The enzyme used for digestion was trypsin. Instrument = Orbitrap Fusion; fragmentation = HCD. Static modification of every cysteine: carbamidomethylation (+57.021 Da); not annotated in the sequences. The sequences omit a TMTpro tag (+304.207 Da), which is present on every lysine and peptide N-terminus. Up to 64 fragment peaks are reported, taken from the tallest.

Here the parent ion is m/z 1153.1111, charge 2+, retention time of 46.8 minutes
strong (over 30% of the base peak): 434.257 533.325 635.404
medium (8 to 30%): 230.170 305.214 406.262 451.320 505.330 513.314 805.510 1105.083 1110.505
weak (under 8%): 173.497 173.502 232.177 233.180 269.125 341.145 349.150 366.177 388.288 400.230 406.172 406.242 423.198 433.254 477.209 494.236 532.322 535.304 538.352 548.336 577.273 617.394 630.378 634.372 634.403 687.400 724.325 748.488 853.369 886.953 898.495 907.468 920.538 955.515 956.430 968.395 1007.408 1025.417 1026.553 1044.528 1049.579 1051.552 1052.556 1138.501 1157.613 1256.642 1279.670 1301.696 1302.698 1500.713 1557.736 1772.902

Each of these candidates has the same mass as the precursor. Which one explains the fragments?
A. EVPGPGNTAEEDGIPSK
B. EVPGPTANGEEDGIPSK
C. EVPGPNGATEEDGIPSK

C - EVPGPNGATEEDGIPSK. b and y ions matched: 17 for A, 16 for B and 20 for C.

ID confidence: 99%
Interpreted peaks: y1 +K 451.320 | y2 +S 538.352 | y3 +P 635.404 | y4 +I 748.488 | y5 +G 805.510 | y6 +D 920.538 | y7 +E 1049.579 | y9 +TE 1279.670 | y15 1772.902 | y15^2 886.953 | b1 +E 434.257 | b2 +V 533.325 | b3 +P 630.378 | b4 +G 687.400 | b6 +PN 898.495 | b7 +G 955.515 | b8 +A 1026.553 | b10 +TE 1256.642 | b12 +ED 1500.713 | b13 +G 1557.736 | y3-H2O 617.394 | a1 406.262 | a2 505.330 | internal-GPN 269.125 | internal-PGPN 366.177 | internal-PGPNG 423.198 | internal-PGPNGA 494.236 | intact tag 305.214